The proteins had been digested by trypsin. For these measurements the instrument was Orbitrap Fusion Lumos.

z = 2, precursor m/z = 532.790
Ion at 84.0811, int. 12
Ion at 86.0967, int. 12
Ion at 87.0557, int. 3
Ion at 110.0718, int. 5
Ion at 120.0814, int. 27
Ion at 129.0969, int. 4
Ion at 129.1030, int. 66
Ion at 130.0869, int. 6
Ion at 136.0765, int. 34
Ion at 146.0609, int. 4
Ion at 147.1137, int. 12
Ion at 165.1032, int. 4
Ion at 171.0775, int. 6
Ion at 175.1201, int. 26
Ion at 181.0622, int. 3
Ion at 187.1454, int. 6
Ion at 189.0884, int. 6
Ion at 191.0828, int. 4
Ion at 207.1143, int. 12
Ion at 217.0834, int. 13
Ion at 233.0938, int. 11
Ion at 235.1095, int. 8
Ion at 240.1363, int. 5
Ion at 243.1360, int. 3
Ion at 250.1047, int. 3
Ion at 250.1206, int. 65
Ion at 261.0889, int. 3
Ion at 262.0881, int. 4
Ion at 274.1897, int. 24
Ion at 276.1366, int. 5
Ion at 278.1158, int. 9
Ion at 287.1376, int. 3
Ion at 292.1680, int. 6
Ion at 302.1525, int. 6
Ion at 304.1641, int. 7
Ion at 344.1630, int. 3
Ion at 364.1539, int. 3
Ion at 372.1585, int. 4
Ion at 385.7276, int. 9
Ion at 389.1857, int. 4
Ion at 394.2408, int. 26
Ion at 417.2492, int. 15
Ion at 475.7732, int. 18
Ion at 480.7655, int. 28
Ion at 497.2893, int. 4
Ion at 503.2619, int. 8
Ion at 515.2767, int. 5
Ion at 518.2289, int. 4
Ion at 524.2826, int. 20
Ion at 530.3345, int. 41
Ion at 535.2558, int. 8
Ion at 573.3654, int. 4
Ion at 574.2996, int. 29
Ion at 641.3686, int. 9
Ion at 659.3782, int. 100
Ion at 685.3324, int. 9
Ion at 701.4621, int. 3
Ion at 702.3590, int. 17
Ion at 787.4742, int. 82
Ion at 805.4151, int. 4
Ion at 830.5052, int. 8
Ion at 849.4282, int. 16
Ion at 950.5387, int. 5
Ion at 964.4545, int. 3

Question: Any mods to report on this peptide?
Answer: None to report.

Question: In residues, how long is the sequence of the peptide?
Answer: The peptide has 8 residues.

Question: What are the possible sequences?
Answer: NYKEIIER (very high)

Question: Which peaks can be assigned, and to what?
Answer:
84.0811 imm(K-NH3)
86.0967 imm(L/I)
87.0557 a1
136.0765 imm(Y)
175.1201 y1
243.1360 internal EI
250.1206 a2
261.0889 b2-NH3
278.1158 b2
287.1376 y2-NH3
292.1680 internal YK
304.1641 y2
385.7276 y6-NH3++
389.1857 b3-NH3
394.2408 y6++
417.2492 y3
475.7732 y7++
518.2289 b4-NH3
524.2826 precursor-NH3++
530.3345 y4
535.2558 b4
641.3686 y5-H2O
659.3782 y5
787.4742 y6
950.5387 y7
Looks chimeric with: TDFQANDVR, 2+, precursor 533.25. Ions: b2 217.0834, y2 274.1897, b3 364.1539, y4 503.2619, y5 574.2996, y6 702.3590, y7 849.4282, y8 964.4545